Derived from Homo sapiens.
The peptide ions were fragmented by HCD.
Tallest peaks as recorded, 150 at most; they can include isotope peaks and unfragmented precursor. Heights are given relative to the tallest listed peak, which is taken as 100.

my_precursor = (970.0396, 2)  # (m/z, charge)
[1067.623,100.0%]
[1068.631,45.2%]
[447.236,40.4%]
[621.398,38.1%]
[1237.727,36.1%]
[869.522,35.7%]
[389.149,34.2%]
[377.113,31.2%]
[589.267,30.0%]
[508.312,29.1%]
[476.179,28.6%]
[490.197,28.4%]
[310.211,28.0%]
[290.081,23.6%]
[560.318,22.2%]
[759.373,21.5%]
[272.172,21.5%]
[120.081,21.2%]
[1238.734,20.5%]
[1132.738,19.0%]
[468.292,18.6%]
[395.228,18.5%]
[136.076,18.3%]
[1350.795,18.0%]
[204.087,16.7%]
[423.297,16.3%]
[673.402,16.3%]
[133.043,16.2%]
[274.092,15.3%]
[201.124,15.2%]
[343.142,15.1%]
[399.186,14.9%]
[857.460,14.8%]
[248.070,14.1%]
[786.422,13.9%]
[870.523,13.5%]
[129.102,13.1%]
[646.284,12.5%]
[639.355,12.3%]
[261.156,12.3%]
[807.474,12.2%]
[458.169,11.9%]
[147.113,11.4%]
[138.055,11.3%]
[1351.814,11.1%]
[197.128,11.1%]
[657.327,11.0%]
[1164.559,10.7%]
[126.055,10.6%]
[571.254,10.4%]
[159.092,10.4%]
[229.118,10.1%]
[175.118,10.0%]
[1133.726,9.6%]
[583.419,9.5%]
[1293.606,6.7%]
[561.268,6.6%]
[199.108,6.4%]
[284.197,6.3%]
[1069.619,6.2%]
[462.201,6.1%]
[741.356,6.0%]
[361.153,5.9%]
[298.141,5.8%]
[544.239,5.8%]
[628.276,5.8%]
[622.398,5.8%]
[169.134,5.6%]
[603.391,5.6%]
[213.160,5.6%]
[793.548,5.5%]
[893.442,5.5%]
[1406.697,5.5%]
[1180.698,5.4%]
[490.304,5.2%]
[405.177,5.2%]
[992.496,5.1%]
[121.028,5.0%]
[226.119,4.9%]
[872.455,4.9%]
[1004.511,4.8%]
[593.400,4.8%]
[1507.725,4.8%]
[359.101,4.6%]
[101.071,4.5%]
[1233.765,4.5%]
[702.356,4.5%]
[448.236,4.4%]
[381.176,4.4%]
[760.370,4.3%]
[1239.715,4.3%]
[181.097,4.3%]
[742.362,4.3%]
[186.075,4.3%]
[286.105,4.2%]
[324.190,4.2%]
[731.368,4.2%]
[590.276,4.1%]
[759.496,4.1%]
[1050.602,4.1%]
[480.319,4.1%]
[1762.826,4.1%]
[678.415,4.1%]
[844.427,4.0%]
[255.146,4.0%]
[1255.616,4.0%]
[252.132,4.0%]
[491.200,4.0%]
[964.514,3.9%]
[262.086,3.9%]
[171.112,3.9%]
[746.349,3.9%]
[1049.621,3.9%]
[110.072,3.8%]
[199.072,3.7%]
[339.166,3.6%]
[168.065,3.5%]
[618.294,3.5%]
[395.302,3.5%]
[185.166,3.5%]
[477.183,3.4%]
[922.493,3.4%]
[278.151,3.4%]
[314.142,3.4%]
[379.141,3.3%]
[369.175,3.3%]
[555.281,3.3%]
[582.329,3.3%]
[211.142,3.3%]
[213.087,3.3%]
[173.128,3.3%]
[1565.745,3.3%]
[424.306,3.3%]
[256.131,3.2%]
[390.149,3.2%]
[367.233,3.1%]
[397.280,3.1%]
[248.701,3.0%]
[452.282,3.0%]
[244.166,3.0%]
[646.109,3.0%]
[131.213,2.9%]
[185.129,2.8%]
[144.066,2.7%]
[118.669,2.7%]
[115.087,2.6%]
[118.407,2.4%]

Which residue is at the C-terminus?
Lysine (K)

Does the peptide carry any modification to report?
Yes. On the peptide: carbamidomethylation on C3.

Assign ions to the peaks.
147.11 [y1+] | 261.16 [y2+] | 447.24 [y3+] | 560.32 [y4+] | 673.40 [y5+] | 869.52 [y7+] | 1067.62 [y9+] | 1180.70 [y10+] | 1237.73 [y11+] | 201.12 [b2+] | 361.15 [b3+] | 490.20 [b4+] | 589.27 [b5+] | 702.36 [b6+] | 759.37 [b7+] | 872.46 [b8+] | 129.10 [y1-H2O+] | 1049.62 [y9-H2O+] | 1050.60 [y9-NH3+] | 343.14 [b3-H2O+] | 571.25 [b5-H2O+] | 741.36 [b7-H2O+] | 173.13 [a2+] | 462.20 [a4+] | 561.27 [a5+] | 284.20 [int. IGI] | 310.21 [int. PVL] | 359.10 [int. SC(+57.02)E-H2O] | 377.11 [int. SC(+57.02)E] | 389.15 [int. C(+57.02)EV] | 395.23 [int. PTPV] | 423.30 [int. PVLI] | 476.18 [int. SC(+57.02)EV] | 508.31 [int. PTPVL] | 621.40 [int. PTPVLI] | 133.04 [imm. C(cam)] | 159.09 [imm. W] | 390.15 [int. C(+57.02)EV iso1] | 448.24 [y3+ iso1] | 477.18 [int. SC(+57.02)EV iso1] | 491.20 [b4+ iso1] | 622.40 [int. PTPVLI iso1] | 742.36 [b7-H2O+ iso1] | 760.37 [b7+ iso1] | 870.52 [y7+ iso1] | 1068.63 [y9+ iso1] | 1238.73 [y11+ iso1]

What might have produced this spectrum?
1. LSC(+57.02)EVIGIPTPVLIWNK | very strong, 99%

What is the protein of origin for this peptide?
Insulin-like growth factor-binding protein 7 (IGFBP7, Q16270), residues 179 to 195.

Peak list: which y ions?
y1, y2, y3, y4, y5, y7, y9, y10 and y11.

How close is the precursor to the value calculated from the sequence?
Taking 970.0397 as the calculated m/z, the error equals -0.1 ppm.

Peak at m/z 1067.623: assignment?
The ion observed at m/z 1067.623 is y9+. It represents the last 9 residues (PTPVLIWNK), charge 1+.